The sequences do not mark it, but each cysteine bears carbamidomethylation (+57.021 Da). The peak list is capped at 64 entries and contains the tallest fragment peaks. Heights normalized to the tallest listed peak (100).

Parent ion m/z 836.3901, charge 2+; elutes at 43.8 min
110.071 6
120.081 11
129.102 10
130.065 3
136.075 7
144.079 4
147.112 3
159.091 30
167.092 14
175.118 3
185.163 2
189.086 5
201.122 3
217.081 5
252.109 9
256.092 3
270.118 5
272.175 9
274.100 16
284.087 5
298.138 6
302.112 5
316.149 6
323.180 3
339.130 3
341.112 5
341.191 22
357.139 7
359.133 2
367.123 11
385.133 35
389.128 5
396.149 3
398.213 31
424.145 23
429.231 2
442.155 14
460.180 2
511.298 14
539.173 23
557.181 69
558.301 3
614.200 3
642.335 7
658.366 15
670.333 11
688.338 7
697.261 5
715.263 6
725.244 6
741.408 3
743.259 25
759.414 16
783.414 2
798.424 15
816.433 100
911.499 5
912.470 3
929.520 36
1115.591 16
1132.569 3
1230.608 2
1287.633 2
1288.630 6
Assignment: (-17.03)-QGDTGDWIGTFLGHKG
Reliability: 99%
Also possible: -
Matched intensity: 81%
Cleavages seen: 11 of 15
Source protein: Serine-threonine kinase receptor-associated protein (STRAP, Q9Y3F4)
Protein positions: 45-60
Species: Homo sapiens
Precursor neutral mass: 1670.766 Da
Order not shown by the fragments: Q1-D3, H14-G16
Assigned peaks:
341.191 y3
398.213 y4
511.298 y5
658.366 y6
759.414 y7
816.433 y8
929.520 y9
1115.591 y10
558.301 y10^2
1230.608 y11
1287.633 y12
284.087 b3
385.133 b4
442.155 b5
557.181 b6
743.259 b7
323.180 y3-H2O
741.408 y7-H2O
798.424 y8-H2O
911.499 y9-H2O
367.123 b4-H2O
424.145 b5-H2O
539.173 b6-H2O
725.244 b7-H2O
256.092 a3
357.139 a4
715.263 a7
189.086 int. DT-CO
217.081 int. DT
274.100 int. GDT
302.112 int. DW
359.133 int. GDW
389.128 int. DTGD
460.180 int. TGDW
110.071 Imm-H
120.081 Imm-F
159.091 Imm-W

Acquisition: Taxon: Homo sapiens. Recorded for this sample: run type: fraction series; strain: MHCC97H; material: cells; health: hepatocellular carcinoma; method: Q Exactive, data-dependent LC-MS/MS. The peptide ions were fragmented by HCD.